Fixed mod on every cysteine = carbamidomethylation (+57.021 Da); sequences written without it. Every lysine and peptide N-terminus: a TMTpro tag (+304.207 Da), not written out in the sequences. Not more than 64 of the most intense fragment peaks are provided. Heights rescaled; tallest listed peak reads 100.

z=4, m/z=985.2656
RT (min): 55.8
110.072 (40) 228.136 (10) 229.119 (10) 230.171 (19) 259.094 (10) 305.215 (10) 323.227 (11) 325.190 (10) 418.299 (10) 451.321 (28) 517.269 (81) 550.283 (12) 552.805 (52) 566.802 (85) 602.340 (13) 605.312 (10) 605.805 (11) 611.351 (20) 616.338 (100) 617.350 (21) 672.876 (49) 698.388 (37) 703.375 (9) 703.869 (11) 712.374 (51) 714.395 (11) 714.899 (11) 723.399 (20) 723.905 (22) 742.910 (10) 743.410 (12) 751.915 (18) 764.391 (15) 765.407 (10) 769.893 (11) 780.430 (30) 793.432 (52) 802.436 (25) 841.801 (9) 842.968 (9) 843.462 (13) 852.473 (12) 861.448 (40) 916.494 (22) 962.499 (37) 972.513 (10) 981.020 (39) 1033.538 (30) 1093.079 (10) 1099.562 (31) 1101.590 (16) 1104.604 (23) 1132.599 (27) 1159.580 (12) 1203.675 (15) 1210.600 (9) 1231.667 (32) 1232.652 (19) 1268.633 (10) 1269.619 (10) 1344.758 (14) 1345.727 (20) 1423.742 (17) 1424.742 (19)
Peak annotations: y1 = 451.321; y2 = 611.351; y3 = 698.388; y4 = 861.448; y5 = 962.499; y6 = 1099.562; y6(2+) = 550.283; y9 = 1423.742; y9(2+) = 712.374; y10(2+) = 769.893; b6 = 1033.538; b6(2+) = 517.269; b7 = 1132.599; b7(2+) = 566.802; b8 = 1231.667; b8(2+) = 616.338; b9 = 1344.758; b9(2+) = 672.876; b10(2+) = 723.399; b11(2+) = 751.915; b12(2+) = 802.436; b14(2+) = 916.494; b15(2+) = 981.020; y7-NH3 = 1210.600; y7-H2O(2+) = 605.312; y7-NH3(2+) = 605.805; y9-H2O(2+) = 703.375; b10-H2O(2+) = 714.395; b11-H2O(2+) = 742.910; b12-H2O(2+) = 793.432; b13-H2O(2+) = 842.968; b13-NH3(2+) = 843.462; a7 = 1104.604; a8 = 1203.675; int LN = 228.136; int VE = 229.119; int EE = 259.094; int PVQ = 325.190; imm H = 110.072; whole tag = 305.215; b10-H2O(2+) M+1 = 714.899; b10(2+) M+1 = 723.905; b11-H2O(2+) M+1 = 743.410; y9 M+1 = 1424.742
Matches:
* REEEANVVLTGTVEEILNVDPVQHTYSCK [90%]
Formula: C158[13C]14H279N41[15N]4O57S; Precursor error: -1.4 ppm; Bond coverage: 17 of 28; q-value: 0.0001; Species: Mus musculus; Order not fixed by the main ion series: R1-N6, V13-E14, I16-V19, P21-Q23

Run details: Taxon: Mus musculus. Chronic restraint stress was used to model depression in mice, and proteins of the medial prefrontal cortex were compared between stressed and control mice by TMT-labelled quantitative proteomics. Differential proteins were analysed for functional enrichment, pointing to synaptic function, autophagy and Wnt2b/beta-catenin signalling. Conditions of this sample: material: medial prefrontal cortex. Proteolysis: trypsin. Analysis was carried out on Orbitrap Fusion Lumos.